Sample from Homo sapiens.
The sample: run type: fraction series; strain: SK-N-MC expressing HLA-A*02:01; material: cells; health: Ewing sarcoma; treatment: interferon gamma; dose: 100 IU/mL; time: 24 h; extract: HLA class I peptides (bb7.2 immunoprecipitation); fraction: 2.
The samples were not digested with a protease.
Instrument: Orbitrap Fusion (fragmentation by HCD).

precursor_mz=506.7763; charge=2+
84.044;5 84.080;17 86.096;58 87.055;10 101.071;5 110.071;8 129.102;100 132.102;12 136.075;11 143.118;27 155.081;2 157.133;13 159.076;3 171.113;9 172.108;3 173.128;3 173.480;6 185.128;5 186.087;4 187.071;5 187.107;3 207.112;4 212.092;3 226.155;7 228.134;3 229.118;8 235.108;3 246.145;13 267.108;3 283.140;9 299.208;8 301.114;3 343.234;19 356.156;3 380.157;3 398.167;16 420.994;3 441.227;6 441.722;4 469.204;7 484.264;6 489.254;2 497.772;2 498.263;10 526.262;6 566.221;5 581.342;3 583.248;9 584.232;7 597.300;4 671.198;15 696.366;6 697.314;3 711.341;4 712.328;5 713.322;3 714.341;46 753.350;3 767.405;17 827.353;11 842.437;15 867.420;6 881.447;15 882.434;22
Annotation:
- immonium Q-NH3, 84.04
- immonium K-NH3, 84.08
- immonium L/I, 86.10
- immonium N, 87.06
- immonium Q, 101.07
- y1, 132.10
- a2, 143.12
- b2, 171.11
- y2-H2O, 228.13
- y2-NH3, 229.12
- y2, 246.15
- int(PGQ), 283.14
- b3, 299.21
- int(GQD), 301.11
- int(PGQD), 398.17
- b9^2, 441.23
- int(PGQDA), 469.20
- prec-H2O^2, 497.77
- prec-NH3^2, 498.26
- b6, 581.34
- int(PGQDAN), 583.25
- b7, 696.37
- y7-NH3, 697.31
- y7, 714.34
- b8, 767.41
- y8, 842.44
- b9, 881.45
Ranked matches:
- GLKPGQDANL	confident, 99%
Theoretical neutral mass: 1011.5349 Da
Error: +3.1 ppm
Backbone bonds with an ion: 6 of 9
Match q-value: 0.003
Protein match: Trafficking protein particle complex subunit 11 (TRAPPC11, Q7Z392)
Protein positions: 792-801
Order not fixed by the main ion series: G1-L2, P4-Q6